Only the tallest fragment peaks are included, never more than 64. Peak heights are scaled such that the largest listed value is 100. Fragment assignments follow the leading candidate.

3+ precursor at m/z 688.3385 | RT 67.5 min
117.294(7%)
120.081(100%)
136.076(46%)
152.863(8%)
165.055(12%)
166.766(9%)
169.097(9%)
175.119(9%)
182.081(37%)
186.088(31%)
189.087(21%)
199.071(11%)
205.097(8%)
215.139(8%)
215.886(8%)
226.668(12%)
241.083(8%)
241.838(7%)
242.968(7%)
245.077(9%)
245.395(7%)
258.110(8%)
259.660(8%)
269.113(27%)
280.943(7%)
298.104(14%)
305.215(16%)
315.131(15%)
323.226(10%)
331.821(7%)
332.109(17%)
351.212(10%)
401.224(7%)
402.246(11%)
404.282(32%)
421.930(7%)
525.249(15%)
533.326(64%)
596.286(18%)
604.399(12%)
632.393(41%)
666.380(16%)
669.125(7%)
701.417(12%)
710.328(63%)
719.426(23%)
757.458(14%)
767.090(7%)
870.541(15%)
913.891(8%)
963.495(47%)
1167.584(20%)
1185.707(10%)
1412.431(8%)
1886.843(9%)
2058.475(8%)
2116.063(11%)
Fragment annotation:
120.081	F immonium
533.326	b2
963.495	b6
136.076	Y immonium
632.393	b3
182.081	y1
404.282	b1
186.088	internal GQ
269.113	y2
719.426	b4
189.087	internal TS
1167.584	b8
332.109	internal SED
305.215	whole tag
315.131	internal GQE
701.417	b4-H2O
604.399	a3
245.077	internal ED
205.097	internal FG
258.110	internal QE
215.139	internal IT
Proposed peptides:
1) (tmtpro)-VEVSEDFGVGQEITSY | confident, 99%
PTMs: a TMTpro tag on the N-terminus
From protein: Cadherin-1 (CDH1, P12830)
Neutral mass: 2061.994 Da
Order not fixed by the main ion series: E5-D6, F7-G8, V9-T14

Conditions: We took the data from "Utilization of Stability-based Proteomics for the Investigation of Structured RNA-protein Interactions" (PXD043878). Derived from Homo sapiens. Conditions of this sample: strain: LNCaP; material: nuclear lysate. Peptides were generated by digestion with trypsin. For these measurements the instrument was Orbitrap Exploris 480 and fragmentation was done by HCD.